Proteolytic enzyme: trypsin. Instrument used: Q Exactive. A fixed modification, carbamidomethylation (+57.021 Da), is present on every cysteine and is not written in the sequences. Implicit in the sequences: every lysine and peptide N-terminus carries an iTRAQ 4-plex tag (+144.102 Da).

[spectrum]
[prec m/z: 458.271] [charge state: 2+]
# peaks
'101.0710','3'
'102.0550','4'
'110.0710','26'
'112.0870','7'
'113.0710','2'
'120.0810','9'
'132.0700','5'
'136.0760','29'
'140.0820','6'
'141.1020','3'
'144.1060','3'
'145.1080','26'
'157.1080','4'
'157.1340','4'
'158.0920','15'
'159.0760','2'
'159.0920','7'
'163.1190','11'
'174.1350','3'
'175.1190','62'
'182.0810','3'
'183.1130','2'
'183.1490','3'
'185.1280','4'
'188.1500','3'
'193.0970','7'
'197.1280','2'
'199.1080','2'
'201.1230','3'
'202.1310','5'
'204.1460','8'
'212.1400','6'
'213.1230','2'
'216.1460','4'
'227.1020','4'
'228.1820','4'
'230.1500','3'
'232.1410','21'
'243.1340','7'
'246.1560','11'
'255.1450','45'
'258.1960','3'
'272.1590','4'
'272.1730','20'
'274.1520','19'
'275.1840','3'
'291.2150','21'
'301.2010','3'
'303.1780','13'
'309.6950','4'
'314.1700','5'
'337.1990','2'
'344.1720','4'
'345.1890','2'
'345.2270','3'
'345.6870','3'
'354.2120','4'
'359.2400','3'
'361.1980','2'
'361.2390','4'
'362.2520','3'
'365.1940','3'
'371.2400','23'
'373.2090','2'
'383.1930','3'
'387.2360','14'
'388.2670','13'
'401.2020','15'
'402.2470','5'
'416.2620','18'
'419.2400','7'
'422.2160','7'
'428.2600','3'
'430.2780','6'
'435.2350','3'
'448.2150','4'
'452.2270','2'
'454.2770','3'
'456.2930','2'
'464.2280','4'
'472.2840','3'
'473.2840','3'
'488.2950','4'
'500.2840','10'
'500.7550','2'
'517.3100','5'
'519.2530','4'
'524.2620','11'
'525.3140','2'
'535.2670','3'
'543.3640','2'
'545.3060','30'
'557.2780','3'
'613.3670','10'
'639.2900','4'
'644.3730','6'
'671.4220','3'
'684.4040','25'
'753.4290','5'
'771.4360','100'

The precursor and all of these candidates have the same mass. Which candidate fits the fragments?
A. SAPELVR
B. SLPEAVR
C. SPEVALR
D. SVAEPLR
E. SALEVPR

Option E.

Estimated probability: 99%
Peak identities: 102.0550 = immonium E; 112.0870 = immonium R-NH3; 145.1080 = tag ion; 157.1080 = y1-H2O; 158.0920 = y1-NH3; 175.1190 = y1; 204.1460 = a1; 232.1410 = b1; 255.1450 = y2-NH3; 272.1730 = y2; 275.1840 = a2; 303.1780 = b2; 314.1700 = internal-ALE; 354.2120 = y3-NH3; 371.2400 = y3; 388.2670 = a3; 416.2620 = b3; 500.2840 = y4; 517.3100 = a4; 545.3060 = b4; 613.3670 = y5; 644.3730 = b5; 684.4040 = y6